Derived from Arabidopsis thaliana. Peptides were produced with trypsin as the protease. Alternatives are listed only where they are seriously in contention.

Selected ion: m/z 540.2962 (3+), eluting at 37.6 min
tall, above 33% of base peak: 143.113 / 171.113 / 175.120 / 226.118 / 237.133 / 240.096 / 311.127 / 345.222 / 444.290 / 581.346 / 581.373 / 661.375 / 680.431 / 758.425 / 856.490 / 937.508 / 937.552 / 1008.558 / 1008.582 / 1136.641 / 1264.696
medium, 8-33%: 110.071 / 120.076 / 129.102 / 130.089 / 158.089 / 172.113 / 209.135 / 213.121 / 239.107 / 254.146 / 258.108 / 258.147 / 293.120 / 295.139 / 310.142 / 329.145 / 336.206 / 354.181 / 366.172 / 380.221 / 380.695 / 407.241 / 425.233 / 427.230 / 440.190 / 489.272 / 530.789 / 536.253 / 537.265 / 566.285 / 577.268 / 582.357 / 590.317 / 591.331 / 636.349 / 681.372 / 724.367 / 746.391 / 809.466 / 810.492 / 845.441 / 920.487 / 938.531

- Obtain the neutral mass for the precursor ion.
  The value is 1617.867 Da, the product of (m/z − 1.00728) and 3.

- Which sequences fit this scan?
  VASPQQAQEVHVAVR (confident)

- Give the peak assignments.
  175.120 = y1; 345.222 = y3; 444.290 = y4; 581.346 = y5; 680.431 = y6; 809.466 = y7; 937.508 = y8; 1008.558 = y9; 1264.696 = y11; 681.372 = y12^2; 171.113 = b2; 258.147 = b3; 920.487 = y8-NH3; 329.145 = internal AQE; 336.206 = internal VHV; 354.181 = internal PQQ; 407.241 = internal VHVA; 110.071 = immonium H

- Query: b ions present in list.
  b2 and b3.

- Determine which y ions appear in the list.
  y1, y3, y4, y5, y6, y7, y8, y9, y11 and y12.

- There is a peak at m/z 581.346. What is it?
  That's y5 at m/z 581.346, in other words the last 5 residues (HVAVR), charge 1+.

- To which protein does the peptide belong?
  Triosephosphate isomerase, chloroplastic (TIM, Q9SKP6), residues 235 to 249.